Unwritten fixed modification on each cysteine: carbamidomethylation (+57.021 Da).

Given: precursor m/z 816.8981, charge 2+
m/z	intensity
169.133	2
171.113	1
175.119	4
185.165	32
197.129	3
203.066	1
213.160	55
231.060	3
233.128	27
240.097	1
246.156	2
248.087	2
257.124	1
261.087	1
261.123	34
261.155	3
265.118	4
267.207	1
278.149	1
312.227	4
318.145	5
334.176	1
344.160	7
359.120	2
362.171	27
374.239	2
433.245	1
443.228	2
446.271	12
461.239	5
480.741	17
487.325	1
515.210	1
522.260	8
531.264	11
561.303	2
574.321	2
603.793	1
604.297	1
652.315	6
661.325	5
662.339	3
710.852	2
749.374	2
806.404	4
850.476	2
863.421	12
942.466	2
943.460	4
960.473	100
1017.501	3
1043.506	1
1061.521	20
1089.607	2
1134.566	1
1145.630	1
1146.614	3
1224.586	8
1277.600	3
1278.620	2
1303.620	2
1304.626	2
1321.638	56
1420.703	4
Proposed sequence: DDQQGPAAAQ(+0.98)YIINK
ID confidence: tentative, 60%
Not ruled out: none in contention
Assignments: y2 = 261.16, y3 = 374.24, y4 = 487.33, y7 = 850.48, y10 = 1089.61, y11 = 1146.61, b2 = 231.06, b3 = 359.12, a2 = 203.07

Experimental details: The sample material stems from Cupriavidus metallidurans CH34. The sample: medium: Tris-buffered mineral salt medium with sodium gluconate. Enzyme: trypsin. Fragmentation was carried out by HCD, with Orbitrap Exploris 480 as the instrument.